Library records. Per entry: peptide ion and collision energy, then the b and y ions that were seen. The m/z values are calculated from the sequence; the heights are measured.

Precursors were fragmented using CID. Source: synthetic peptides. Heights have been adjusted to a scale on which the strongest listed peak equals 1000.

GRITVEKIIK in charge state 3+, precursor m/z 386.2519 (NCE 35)
```text
130.602 (230) "y(2)++"
147.113 (320) "y(1)"
187.144 (30) "y(3)++"
214.130 (190) "b(2)"
251.192 (190) "y(4)++"
260.197 (180) "y(2)"
264.169 (30) "b(5)++"
315.713 (90) "y(5)++"
327.214 (110) "b(3)"
328.690 (40) "b(6)++"
365.247 (80) "y(6)++"
373.281 (440) "y(3)"
392.737 (50) "b(7)++"
415.771 (20) "y(7)++"
428.262 (630) "b(4)"
449.279 (1000) "b(8)++"
472.313 (50) "y(8)++"
501.376 (370) "y(4)"
505.821 (620) "b(9)++"
527.330 (550) "b(5)"
550.364 (20) "y(9)++"
630.419 (440) "y(5)"
656.373 (510) "b(6)"
729.487 (60) "y(6)"
784.468 (130) "b(7)"
897.552 (30) "b(8)"
```

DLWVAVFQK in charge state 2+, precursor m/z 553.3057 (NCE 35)
```text
229.118 (200) "b(2)"
275.171 (30) "y(2)"
415.198 (640) "b(3)"
422.240 (470) "y(3)"
439.250 (910) "y(7)++"
514.266 (570) "b(4)"
521.308 (420) "y(4)"
585.303 (350) "b(5)"
592.345 (900) "y(5)"
684.372 (450) "b(6)"
691.414 (1000) "y(6)"
831.440 (110) "b(7)"
877.493 (790) "y(7)"
959.499 (130) "b(8)"
```

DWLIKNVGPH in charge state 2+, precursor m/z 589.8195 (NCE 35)
```text
253.130 (75) "y(2)"
302.114 (650) "b(2)"
310.151 (175) "y(3)"
326.182 (50) "y(6)++"
409.219 (75) "y(4)"
415.198 (600) "b(3)"
439.266 (425) "y(8)++"
512.285 (50) "b(9)++"
523.262 (450) "y(5)"
528.282 (175) "b(4)"
532.306 (875) "y(9)++"
651.357 (950) "y(6)"
656.377 (25) "b(5)"
764.441 (1000) "y(7)"
770.420 (50) "b(6)"
869.488 (150) "b(7)"
877.525 (550) "y(8)"
926.509 (100) "b(8)"
1023.562 (50) "b(9)"
```

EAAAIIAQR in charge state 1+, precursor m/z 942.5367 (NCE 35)
```text
272.124 (30) "b(3)"
303.178 (20) "y(2)"
343.161 (100) "b(4)"
374.215 (60) "y(3)"
456.245 (270) "b(5)"
487.299 (90) "y(4)"
569.329 (130) "b(6)"
600.383 (60) "y(5)"
640.366 (80) "b(7)"
671.420 (80) "y(6)"
742.457 (100) "y(7)"
768.425 (20) "b(8)"
813.494 (1000) "y(8)"
```

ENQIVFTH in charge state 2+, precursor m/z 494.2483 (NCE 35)
```text
156.077 (30) "y(1)"
244.093 (20) "b(2)"
257.124 (130) "y(2)"
372.151 (40) "b(3)"
372.706 (50) "y(6)++"
404.193 (1000) "y(3)"
429.727 (20) "y(7)++"
485.235 (230) "b(4)"
503.261 (680) "y(4)"
584.304 (240) "b(5)"
616.345 (230) "y(5)"
731.372 (20) "b(6)"
744.404 (60) "y(6)"
```

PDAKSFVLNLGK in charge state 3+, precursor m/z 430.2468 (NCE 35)
```text
147.113 (50) "y(1)"
204.134 (170) "y(2)"
206.613 (110) "b(4)++"
213.087 (120) "b(2)"
216.134 (10) "y(4)++"
250.129 (30) "b(5)++"
272.676 (60) "y(5)++"
284.124 (110) "b(3)"
317.218 (150) "y(3)"
322.211 (50) "y(6)++"
323.663 (80) "b(6)++"
373.198 (150) "b(7)++"
395.745 (90) "y(7)++"
412.219 (570) "b(4)"
439.261 (20) "y(8)++"
486.761 (140) "b(9)++"
499.251 (100) "b(5)"
503.308 (120) "y(9)++"
538.827 (320) "y(10)++"
543.303 (110) "b(10)++"
544.345 (1000) "y(5)"
571.814 (30) "b(11)++"
596.340 (630) "y(11)++"
643.414 (310) "y(6)"
646.320 (70) "b(6)"
745.388 (80) "b(7)"
790.482 (50) "y(7)"
858.472 (20) "b(8)"
877.514 (120) "y(8)"
972.515 (20) "b(9)"
```

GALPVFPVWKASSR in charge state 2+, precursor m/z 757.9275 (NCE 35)
```text
420.220 (20) "y(4)"
438.271 (20) "b(5)"
465.761 (20) "y(8)++"
539.296 (70) "y(9)++"
548.315 (10) "y(5)"
585.340 (60) "b(6)"
637.356 (1000) "y(11)++"
693.898 (120) "y(12)++"
729.417 (90) "y(13)++"
734.394 (40) "y(6)"
833.463 (10) "y(7)"
930.516 (340) "y(8)"
1077.584 (130) "y(9)"
1176.652 (30) "y(10)"
1273.705 (110) "y(11)"
```

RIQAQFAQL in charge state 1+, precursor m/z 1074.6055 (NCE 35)
```text
398.251 (80) "b(3)"
469.288 (190) "b(4)"
478.266 (20) "y(4)"
597.347 (180) "b(5)"
606.325 (20) "y(5)"
677.362 (20) "y(6)"
744.415 (230) "b(6)"
805.420 (40) "y(7)"
815.452 (570) "b(7)"
918.504 (40) "y(8)"
943.511 (1000) "b(8)"
```

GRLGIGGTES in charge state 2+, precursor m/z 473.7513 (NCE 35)
```text
214.130 (48) "b(2)"
235.092 (60) "y(2)"
327.214 (71) "b(3)"
336.140 (36) "y(3)"
356.709 (48) "b(8)++"
384.235 (48) "b(4)"
393.162 (48) "y(4)"
421.230 (1000) "b(9)++"
450.183 (155) "y(5)"
497.319 (322) "b(5)"
554.341 (131) "b(6)"
563.267 (24) "y(6)"
611.362 (83) "b(7)"
620.289 (24) "y(7)"
712.410 (238) "b(8)"
733.373 (71) "y(8)"
841.453 (179) "b(9)"
```

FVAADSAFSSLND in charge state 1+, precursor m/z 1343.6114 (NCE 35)
```text
389.218 (21) "b(4)"
448.204 (10) "y(4)"
504.245 (62) "b(5)"
535.236 (41) "y(5)"
591.277 (62) "b(6)"
662.314 (144) "b(7)"
682.304 (165) "y(6)"
753.341 (103) "y(7)"
809.383 (474) "b(8)"
840.373 (186) "y(8)"
896.415 (361) "b(9)"
955.400 (82) "y(9)"
983.447 (320) "b(10)"
1026.438 (206) "y(10)"
1096.531 (587) "b(11)"
1097.475 (361) "y(11)"
1210.574 (1000) "b(12)"
```

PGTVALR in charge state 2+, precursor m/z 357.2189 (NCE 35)
```text
155.081 (410) "b(2)"
175.119 (360) "y(1)"
229.658 (100) "y(4)++"
256.129 (280) "b(3)"
280.182 (40) "y(5)++"
288.203 (170) "y(2)"
359.240 (90) "y(3)"
426.235 (60) "b(5)"
458.309 (690) "y(4)"
539.319 (50) "b(6)"
559.356 (840) "y(5)"
616.378 (1000) "y(6)"
```

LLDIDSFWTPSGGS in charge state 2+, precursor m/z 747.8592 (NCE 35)
```text
307.125 (10) "y(4)"
342.202 (30) "b(3)"
404.178 (390) "y(5)"
455.286 (30) "b(4)"
505.225 (990) "y(6)"
570.313 (60) "b(5)"
657.345 (150) "b(6)"
691.305 (330) "y(7)"
804.414 (210) "b(7)"
838.373 (200) "y(8)"
925.405 (60) "y(9)"
990.493 (1000) "b(8)"
1040.432 (60) "y(10)"
1091.541 (510) "b(9)"
1275.626 (20) "b(11)"
```